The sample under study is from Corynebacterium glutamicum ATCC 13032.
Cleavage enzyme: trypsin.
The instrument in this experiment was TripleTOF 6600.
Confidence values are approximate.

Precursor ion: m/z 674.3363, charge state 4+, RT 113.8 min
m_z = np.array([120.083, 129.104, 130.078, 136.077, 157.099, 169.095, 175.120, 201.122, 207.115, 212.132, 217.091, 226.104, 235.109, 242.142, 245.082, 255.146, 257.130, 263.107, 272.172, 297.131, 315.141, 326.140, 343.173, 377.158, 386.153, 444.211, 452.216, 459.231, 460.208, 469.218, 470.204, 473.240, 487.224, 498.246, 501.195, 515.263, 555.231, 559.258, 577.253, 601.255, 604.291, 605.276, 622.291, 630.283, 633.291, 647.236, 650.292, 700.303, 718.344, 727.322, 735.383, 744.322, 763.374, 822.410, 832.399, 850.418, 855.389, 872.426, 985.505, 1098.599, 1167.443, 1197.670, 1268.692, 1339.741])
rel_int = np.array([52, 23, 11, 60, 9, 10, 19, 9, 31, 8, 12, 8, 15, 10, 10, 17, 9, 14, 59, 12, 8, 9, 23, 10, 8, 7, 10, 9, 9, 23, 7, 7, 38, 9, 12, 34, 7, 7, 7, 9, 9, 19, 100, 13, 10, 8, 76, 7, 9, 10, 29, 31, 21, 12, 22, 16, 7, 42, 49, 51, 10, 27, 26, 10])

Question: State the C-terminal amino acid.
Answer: Arginine (R)

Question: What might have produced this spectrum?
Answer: RADGSYISFDENAAVIIKNDNEPR
Conf.: firm, 99%

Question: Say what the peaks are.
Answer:
| m/z | ion |
|---|---|
| 650.292 | b6 |
| 136.077 | imm Y |
| 272.172 | y2 |
| 120.083 | imm F |
| 1098.599 | y9 |
| 985.505 | y8 |
| 872.426 | y7 |
| 487.224 | b5 |
| 515.263 | y4 |
| 744.322 | y6 |
| 735.383 | a7 |
| 1197.670 | y10 |
| 1268.692 | y11 |
| 469.218 | b5-H2O |
| 343.173 | b3 |
| 832.399 | b8-H2O |
| 763.374 | b7 |
| 175.120 | y1 |
| 255.146 | y2-NH3 |
| 850.418 | b8 |
| 235.109 | b5-H2O^2 |
| 630.283 | y5 |
| 822.410 | a8 |
| 1339.741 | y12 |
| 201.122 | int IS |
| 326.140 | b3-NH3 |
| 459.231 | a5 |
| 470.204 | b5-NH3 |
| 855.389 | y7-NH3 |

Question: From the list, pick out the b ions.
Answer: b3, b5, b6, b7 and b8.